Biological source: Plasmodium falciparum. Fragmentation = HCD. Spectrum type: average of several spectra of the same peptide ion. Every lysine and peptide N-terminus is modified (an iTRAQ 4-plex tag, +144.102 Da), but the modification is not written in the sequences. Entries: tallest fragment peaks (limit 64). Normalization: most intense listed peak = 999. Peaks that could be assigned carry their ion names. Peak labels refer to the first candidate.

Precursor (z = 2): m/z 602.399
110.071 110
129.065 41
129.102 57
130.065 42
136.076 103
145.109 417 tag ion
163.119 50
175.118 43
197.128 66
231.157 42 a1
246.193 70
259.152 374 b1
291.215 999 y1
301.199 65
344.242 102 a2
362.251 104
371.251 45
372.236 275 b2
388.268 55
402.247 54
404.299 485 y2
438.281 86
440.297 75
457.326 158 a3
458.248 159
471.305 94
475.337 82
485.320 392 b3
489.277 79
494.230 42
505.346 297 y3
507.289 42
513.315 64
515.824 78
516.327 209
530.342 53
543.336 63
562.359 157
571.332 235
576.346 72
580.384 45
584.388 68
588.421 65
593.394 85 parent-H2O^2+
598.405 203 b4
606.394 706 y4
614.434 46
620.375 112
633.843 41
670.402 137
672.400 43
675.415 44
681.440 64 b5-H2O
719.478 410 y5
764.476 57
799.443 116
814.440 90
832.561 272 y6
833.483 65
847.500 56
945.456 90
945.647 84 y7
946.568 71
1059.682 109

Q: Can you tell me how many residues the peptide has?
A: It contains 8 residues.

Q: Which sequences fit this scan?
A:
1. NILLTTIK [secure, 99%]

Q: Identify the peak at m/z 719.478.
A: m/z 719.478: y5, the last 5 residues (LTTIK), charge 1+.

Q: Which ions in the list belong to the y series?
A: y1, y2, y3, y4, y5, y6 and y7.

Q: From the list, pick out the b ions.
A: b1, b2, b3 and b4.